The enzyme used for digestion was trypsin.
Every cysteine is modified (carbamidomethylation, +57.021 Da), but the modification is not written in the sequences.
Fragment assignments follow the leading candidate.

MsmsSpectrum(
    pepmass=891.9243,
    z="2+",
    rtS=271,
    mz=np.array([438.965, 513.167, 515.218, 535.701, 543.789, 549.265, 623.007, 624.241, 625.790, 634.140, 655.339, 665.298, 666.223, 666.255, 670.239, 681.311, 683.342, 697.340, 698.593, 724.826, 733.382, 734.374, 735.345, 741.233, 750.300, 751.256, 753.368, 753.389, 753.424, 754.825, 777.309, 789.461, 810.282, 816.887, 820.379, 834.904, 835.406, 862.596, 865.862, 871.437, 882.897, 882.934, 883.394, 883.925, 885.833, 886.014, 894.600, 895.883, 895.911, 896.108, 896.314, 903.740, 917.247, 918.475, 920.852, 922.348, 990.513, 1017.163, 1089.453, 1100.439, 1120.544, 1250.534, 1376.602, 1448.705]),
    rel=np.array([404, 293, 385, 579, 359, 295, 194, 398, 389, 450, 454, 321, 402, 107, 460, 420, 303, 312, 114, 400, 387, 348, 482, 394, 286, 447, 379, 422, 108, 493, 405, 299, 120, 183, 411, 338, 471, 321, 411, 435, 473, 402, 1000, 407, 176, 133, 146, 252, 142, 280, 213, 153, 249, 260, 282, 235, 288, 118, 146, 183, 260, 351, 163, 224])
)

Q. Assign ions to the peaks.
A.
| m/z | ion |
|---|---|
| 733.382 | y(6)+ |
| 990.513 | y(8)+ |
| 1448.705 | y(12)+ |
| 753.368 | y(13)++ |
| 834.904 | y(14)++ |
| 549.265 | b(5)+ |
| 1250.534 | b(11)+ |
| 625.790 | b(11)++ |
| 754.825 | b(13)++ |
| 882.934 | precursor-H2O++ |
| 883.394 | precursor-NH3++ |
| 835.406 | y(14)++ 13C |

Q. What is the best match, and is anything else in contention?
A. NYGLTDEEKAEEEKK (firm)

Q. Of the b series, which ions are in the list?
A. b5, b11 and b13.

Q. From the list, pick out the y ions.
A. y6, y8, y12, y13 and y14.

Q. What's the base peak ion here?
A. Peak at m/z 883.394, assigned precursor-NH3++: the whole peptide after loss of ammonia.

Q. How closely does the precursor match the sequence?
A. Calculation gives m/z 891.9232, hence an error of +1.2 ppm.